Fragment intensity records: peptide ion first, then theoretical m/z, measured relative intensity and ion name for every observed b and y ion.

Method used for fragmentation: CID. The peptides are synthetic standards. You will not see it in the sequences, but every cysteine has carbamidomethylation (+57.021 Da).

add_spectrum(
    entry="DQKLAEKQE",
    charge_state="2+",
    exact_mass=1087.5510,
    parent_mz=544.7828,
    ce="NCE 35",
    ions={243.140: (3, "b4^2"), 244.093: (7, "b2"), 267.132: (1, "y4^2"), 276.119: (18, "y2"), 343.179: (2, "b6^2"), 359.193: (3, "y6^2"), 372.188: (3, "b3"), 404.214: (16, "y3"), 407.227: (2, "b7^2"), 423.240: (6, "y7^2"), 471.256: (100, "b8^2"), 485.272: (10, "b4"), 487.269: (42, "y8^2"), 533.257: (12, "y4"), 556.309: (2, "b5"), 604.294: (3, "y5"), 685.352: (8, "b6"), 717.378: (3, "y6"), 813.446: (24, "b7"), 845.473: (17, "y7"), 941.505: (27, "b8"), 973.531: (1, "y8")}
)

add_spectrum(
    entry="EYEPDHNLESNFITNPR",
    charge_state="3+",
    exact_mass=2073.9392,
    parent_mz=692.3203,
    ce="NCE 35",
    ions={244.135: (2, "y4^2"), 272.172: (12, "y2"), 293.113: (2, "b2"), 300.677: (2, "y5^2"), 374.211: (4, "y6^2"), 386.151: (15, "b6^2"), 386.215: (15, "y3"), 422.156: (3, "b3"), 431.233: (4, "y7^2"), 443.172: (1, "b7^2"), 474.749: (8, "y8^2"), 487.262: (100, "y4"), 519.209: (2, "b4"), 539.270: (3, "y9^2"), 564.236: (8, "b9^2"), 600.346: (92, "y5"), 634.235: (3, "b5"), 652.833: (3, "y11^2"), 664.773: (37, "b11^2"), 721.363: (10, "y12^2"), 738.307: (39, "b12^2"), 747.415: (18, "y6"), 771.294: (2, "b6"), 794.849: (48, "b13^2"), 827.403: (28, "y14^2"), 845.373: (14, "b14^2"), 861.458: (4, "y7"), 885.337: (3, "b7"), 891.924: (5, "y15^2"), 902.395: (17, "b15^2"), 948.490: (9, "y8"), 950.921: (3, "b16^2"), 973.456: (1, "y16^2"), 998.421: (2, "b8"), 1077.532: (2, "y9"), 1127.464: (6, "b9"), 1190.616: (1, "y10"), 1214.496: (1, "b10"), 1328.539: (1, "b11"), 1475.607: (1, "b12")}
)

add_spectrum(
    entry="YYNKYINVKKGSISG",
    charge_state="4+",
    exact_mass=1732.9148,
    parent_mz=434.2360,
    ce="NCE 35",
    ions={163.071: (4, "y2"), 226.138: (1, "y7^3"), 259.161: (1, "y8^3"), 285.140: (1, "b4^2"), 297.175: (1, "y9^3"), 327.134: (4, "b2"), 334.870: (5, "y10^3"), 363.187: (3, "y4"), 388.237: (4, "y8^2"), 389.224: (11, "y11^3"), 396.213: (22, "b9^3"), 420.209: (9, "y5"), 423.213: (5, "b6^2"), 438.912: (1, "b10^3"), 441.177: (1, "b3"), 445.259: (4, "y9^2"), 457.919: (3, "b11^3"), 469.937: (35, "y13^3"), 480.235: (2, "b7^2"), 486.930: (2, "b12^3"), 501.801: (14, "y10^2"), 524.291: (100, "y14^3"), 524.624: (100, "b13^3"), 529.769: (3, "b8^2"), 548.304: (7, "y6"), 569.272: (4, "b4"), 583.332: (11, "y11^2"), 593.816: (4, "b9^2"), 647.380: (2, "y12^2"), 676.399: (1, "y7"), 686.375: (1, "b11^2"), 704.401: (5, "y13^2"), 729.891: (1, "b12^2"), 732.335: (2, "b5"), 775.467: (1, "y8"), 786.433: (1, "b13^2"), 845.419: (1, "b6"), 889.510: (1, "y9"), 959.462: (1, "b7"), 1002.594: (1, "y10"), 1058.531: (1, "b8")}
)